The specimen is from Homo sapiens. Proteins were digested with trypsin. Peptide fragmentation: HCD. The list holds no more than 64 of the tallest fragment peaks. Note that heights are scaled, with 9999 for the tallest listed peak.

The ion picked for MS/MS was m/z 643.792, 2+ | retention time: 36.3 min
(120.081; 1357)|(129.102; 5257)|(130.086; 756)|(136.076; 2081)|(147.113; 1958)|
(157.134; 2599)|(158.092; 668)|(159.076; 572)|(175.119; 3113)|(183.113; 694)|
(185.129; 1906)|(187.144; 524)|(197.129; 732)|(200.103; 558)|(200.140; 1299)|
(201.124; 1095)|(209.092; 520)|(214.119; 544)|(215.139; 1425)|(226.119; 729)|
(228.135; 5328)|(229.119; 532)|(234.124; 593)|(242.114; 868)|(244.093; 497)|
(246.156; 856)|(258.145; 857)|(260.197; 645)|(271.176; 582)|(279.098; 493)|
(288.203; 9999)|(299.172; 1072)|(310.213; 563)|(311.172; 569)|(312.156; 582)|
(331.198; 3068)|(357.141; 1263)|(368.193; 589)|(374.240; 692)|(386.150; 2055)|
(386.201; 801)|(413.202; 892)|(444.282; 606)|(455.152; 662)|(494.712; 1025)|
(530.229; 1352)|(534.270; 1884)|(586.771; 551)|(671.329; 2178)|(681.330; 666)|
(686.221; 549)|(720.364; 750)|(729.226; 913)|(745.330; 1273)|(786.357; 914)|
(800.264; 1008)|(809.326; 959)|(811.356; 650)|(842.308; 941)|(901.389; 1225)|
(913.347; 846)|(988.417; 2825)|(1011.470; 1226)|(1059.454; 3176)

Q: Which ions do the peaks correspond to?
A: y1 +K at 147.113 | y2 +L at 260.197 | y3 +N at 374.240 | y4 +C[Carbamidomethyl] at 534.270 | y5 +H at 671.329 | y6 +D at 786.357 | y7 +D at 901.389 | y8 +S at 988.417 | y8^2+ at 494.712 | y9 +A at 1059.454 | y9^2+ at 530.229 | y10^2+ +L at 586.771 | b2 +[Carbamyl]-AL at 228.135 | b3 +A at 299.172 | b4 +S at 386.201 | b8 at 913.347 | y1-H2O at 129.102 | y1-NH3 at 130.086 | b4-H2O at 368.193 | a2 at 200.140 | a3 at 271.176 | int(SDDH) at 455.152

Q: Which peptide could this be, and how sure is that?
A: [Carbamyl]-ALASDDHC[Carbamidomethyl]NLK
Posterior probability: 99%

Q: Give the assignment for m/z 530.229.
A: The ion at m/z 530.229 is y9^2+, corresponding to the last 9 residues (ASDDHCNLK), charge 2+.